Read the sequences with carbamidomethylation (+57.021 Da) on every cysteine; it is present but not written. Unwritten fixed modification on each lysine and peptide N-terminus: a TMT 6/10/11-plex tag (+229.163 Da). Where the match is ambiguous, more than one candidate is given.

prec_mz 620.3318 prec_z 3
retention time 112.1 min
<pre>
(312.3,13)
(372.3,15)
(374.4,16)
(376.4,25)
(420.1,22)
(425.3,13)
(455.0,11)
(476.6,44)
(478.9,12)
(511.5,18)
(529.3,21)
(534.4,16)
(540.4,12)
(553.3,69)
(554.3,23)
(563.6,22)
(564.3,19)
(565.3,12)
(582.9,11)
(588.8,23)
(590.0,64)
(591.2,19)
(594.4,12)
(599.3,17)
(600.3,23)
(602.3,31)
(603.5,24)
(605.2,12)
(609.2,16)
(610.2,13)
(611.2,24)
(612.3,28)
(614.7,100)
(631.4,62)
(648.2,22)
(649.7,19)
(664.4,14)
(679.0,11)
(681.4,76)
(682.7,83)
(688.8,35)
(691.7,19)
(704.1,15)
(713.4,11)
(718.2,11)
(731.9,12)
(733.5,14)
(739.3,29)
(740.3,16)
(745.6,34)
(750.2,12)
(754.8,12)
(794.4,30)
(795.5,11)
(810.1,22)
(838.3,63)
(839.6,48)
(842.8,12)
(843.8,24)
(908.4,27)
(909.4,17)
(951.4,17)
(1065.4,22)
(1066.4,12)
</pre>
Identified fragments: 425.3 y3; 455.0 y8^2+; 511.5 y9^2+; 553.3 y5; 554.3 y5 isotope; 590.0 b8^2+; 614.7 p-18^3+; 664.4 y6-17; 681.4 y6; 682.7 b10^2+; 739.3 b4; 740.3 b4 isotope; 794.4 y7; 795.5 y7 isotope; 838.3 b5; 842.8 b13^2+; 908.4 y8; 909.4 y8 isotope; 951.4 b6; 1065.4 b7; 1066.4 b7 isotope
First choice: GYECVLNIQGAIHR (0.99)
Mass error: +0.7 ppm
Share of listed intensity explained: 45%
Backbone bonds with an ion: 9 of 13
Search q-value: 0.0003
Protein's organism: Homo sapiens
Observed mass: 1857.974 Da
Order taken from the database: G1-C4, I12-H13

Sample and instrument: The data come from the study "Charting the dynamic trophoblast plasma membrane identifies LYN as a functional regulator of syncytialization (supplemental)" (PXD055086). The biological source of the sample is Homo sapiens. Sample details: extract: streptavidin enrichment of proximity-biotinylated plasma membrane proteins. Peptides were generated by digestion with trypsin. For these measurements the instrument was Orbitrap Fusion Lumos and fragmentation was done by CID. Expect fragment mass errors of up to 0.5 m/z.